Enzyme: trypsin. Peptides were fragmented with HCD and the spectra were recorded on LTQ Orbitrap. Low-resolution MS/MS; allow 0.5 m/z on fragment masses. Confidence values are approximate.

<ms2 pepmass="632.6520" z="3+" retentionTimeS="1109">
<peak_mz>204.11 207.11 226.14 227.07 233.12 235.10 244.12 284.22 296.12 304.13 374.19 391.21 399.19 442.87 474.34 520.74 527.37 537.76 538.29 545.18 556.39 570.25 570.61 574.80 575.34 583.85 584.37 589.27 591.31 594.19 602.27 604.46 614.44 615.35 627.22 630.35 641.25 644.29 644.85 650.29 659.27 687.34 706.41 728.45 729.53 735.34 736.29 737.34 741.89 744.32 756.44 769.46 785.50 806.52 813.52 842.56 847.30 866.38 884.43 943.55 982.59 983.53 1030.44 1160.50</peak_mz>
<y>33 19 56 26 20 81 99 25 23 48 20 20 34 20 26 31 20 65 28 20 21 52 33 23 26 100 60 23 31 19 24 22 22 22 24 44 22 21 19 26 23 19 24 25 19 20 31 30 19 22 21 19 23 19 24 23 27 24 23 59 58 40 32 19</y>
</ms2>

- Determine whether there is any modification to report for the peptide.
  No.

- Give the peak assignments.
  244.12,y2
537.76,y14^3+
943.55,y9
226.14,y2-18
570.25,y15^3+
1030.44,y10
591.31,y5
728.45,y6
866.38,b7
744.32,b14-18^2+
644.29,y12^2+ or b12-18^2+
374.19,y3-17
391.21,y3

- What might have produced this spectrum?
  TSPHWKESGASHLSFPK [confident, 99%]

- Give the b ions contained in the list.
  b7.

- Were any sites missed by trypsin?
  No cut occurred after K6, so the count is 1.

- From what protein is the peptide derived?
  BUD13 homolog (BUD13, Q9BRD0), residues 298 to 314.

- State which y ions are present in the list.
  y2, y3, y5, y6, y9, y10, y14 and y15.